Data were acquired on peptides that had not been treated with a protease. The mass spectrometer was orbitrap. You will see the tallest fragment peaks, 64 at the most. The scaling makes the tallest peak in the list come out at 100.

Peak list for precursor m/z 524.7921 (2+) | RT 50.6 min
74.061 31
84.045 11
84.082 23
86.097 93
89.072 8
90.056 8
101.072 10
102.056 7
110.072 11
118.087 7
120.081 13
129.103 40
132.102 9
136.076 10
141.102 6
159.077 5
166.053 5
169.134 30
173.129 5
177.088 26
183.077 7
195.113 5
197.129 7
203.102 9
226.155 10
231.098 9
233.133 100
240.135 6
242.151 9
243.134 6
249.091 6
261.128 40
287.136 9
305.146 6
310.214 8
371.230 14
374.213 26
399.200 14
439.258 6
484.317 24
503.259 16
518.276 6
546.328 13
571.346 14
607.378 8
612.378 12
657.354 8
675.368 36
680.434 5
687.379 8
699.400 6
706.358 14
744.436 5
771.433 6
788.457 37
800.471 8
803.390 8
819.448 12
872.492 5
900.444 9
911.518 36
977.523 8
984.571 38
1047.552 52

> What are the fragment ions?
imm E-H2O 84.05; imm K-NH3 84.08; imm L/I 86.10; y1 90.06; imm Q 101.07; imm E 102.06; y2-H2O 159.08; y2 177.09; b2-CH4SO 197.13; a2 233.13; internal-IQ 242.15; internal-LE 243.13; b2 261.13; y3-H2O 287.14; y3 305.15; b3-CH4SO 310.21; internal-LEK 371.23; b3 374.21; b4-CH4SO 439.26; internal-LLEK 484.32; b4 503.26; y5 546.33; y6-H2O 657.35; y6 675.37; b6-CH4SO 680.43; b6 744.44; y7-NH3 771.43; y7 788.46; b7 872.49

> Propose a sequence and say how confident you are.
M[+15.9949]LLEKIQSA - very strong

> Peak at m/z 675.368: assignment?
m/z 675.368 is y6: the last 6 residues (EKIQSA), charge 1+.